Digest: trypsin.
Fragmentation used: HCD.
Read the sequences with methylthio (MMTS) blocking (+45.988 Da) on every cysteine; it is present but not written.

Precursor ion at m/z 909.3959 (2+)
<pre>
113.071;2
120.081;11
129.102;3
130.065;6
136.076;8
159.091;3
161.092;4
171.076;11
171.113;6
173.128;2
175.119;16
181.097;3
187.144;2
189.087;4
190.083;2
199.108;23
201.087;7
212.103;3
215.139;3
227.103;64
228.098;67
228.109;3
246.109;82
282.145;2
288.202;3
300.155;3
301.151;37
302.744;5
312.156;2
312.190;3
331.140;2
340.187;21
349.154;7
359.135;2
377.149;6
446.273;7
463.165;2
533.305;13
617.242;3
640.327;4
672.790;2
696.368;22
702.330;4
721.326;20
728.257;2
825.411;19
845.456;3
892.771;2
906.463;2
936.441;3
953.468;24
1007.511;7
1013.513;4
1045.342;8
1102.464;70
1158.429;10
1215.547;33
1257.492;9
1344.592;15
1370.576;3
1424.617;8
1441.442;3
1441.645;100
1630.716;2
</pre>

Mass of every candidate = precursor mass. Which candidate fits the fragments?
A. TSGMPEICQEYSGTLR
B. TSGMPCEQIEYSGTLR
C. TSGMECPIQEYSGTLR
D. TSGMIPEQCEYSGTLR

Option A, TSGMPEICQEYSGTLR. b and y ion matches: 15 for A, 13 for B, 12 for C and 12 for D.

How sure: almost certain
Identified fragments: 136.076 (imm Y); 161.092 (a2); 171.076 (b2-H2O); 175.119 (y1); 187.144 (int. TL-CO); 189.087 (b2); 199.108 (int. PE-CO); 215.139 (int. TL); 227.103 (int. PE); 228.098 (b3-H2O); 246.109 (b3); 288.202 (y2); 340.187 (int. PEI); 349.154 (a4); 359.135 (b4-H2O); 377.149 (b4); 446.273 (y4); 533.305 (y5); 617.242 (int. PEICQ); 696.368 (y6); 721.326 (y12++); 825.411 (y7); 936.441 (y8-NH3); 953.468 (y8); 1102.464 (y9); 1215.547 (y10); 1344.592 (y11); 1424.617 (y12-NH3); 1441.645 (y12)